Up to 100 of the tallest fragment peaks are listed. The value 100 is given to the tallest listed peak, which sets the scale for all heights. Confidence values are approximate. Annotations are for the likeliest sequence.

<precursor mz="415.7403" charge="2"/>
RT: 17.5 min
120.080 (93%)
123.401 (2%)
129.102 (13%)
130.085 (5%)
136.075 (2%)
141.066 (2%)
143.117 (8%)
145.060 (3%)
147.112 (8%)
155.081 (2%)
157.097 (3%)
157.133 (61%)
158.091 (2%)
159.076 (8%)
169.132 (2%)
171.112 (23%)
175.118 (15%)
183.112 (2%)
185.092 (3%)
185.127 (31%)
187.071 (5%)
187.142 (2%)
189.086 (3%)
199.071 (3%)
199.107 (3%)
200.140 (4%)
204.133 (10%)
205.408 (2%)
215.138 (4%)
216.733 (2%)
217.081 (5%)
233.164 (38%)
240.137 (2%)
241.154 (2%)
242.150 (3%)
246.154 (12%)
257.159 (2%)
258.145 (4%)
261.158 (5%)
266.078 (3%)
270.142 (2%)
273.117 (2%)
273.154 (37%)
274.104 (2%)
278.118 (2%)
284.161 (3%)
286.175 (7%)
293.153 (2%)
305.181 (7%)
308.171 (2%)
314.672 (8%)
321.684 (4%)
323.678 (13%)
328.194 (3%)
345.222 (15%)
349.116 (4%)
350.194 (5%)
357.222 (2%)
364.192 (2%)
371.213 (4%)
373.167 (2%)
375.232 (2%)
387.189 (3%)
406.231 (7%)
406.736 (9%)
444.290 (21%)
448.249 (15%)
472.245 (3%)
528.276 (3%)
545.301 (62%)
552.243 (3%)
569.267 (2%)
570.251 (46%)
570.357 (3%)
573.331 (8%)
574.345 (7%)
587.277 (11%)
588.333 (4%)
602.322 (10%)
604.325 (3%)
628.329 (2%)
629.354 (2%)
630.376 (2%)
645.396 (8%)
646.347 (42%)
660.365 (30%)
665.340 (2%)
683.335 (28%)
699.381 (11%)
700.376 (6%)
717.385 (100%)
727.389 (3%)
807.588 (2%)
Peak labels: 717.385: y7, 660.365: y6, 171.112: b2, 444.290: y4, 175.118: y1, 345.222: y3, 699.381: y7-H2O, 406.736: p-H2O 2+, 573.331: y5, 143.117: a2, 350.194: y7-H2O 2+, 258.145: b3, 321.684: y6-H2O 2+, 387.189: b4, 328.194: y3-NH3, 373.167: int. GSEV, 158.091: y1-NH3, 257.159: y2-NH3, 274.104: int. GSE
Candidate: IGSEVAVR
How sure: 0.99
Also possible: none close
Formula: C35H63N11O12; Precursor error: +0.3 ppm; Explained intensity: 27%; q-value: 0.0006; Source protein: D-3-phosphoglycerate dehydrogenase (phdh-1, O17626); Organism: Caenorhabditis elegans; Stretches of unproven order: A6-V7

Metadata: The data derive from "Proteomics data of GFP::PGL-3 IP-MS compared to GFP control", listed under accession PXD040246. Sampled organism(s): Caenorhabditis elegans. Sample conditions: material: embryos; treatment: heat stress (26 °C); extract: GFP-Trap immunoprecipitation. Peptides were generated by digestion with trypsin. The peptide ions were fragmented by HCD; the mass spectrometer was Orbitrap Exploris 480.